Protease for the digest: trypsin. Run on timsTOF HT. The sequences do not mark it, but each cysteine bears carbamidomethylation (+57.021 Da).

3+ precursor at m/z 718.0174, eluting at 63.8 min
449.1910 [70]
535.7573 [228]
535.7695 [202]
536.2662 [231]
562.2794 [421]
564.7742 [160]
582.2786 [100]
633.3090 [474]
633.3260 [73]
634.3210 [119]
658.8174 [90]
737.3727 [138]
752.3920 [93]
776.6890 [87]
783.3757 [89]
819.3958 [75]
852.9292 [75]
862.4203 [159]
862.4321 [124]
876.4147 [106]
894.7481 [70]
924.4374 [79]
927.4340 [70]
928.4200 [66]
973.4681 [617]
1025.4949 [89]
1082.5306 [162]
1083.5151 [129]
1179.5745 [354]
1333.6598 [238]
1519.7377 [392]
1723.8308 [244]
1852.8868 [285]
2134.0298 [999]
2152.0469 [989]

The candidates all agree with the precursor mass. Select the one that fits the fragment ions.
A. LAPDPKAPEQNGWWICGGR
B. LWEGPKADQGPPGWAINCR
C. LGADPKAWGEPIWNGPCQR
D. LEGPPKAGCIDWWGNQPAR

LWEGPKADQGPPGWAINCR, option B. b and y ions that find a matching peak: 2 for A, 15 for B, 1 for C and 1 for D.

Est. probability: 0.99
Peak assignments: 449.1910 -> y3; 535.7695 -> y9++; 536.2662 -> y9++ 13C; 562.2794 -> y4; 633.3090 -> y5; 658.8174 -> b13-NH3++; 819.3958 -> y6; 862.4203 -> y16++; 876.4147 -> y7; 973.4681 -> y8; 1025.4949 -> b9; 1082.5306 -> b10; 1179.5745 -> b11; 1333.6598 -> b13; 1519.7377 -> b14; 1723.8308 -> y16; 1852.8868 -> y17; 2152.0469 -> parent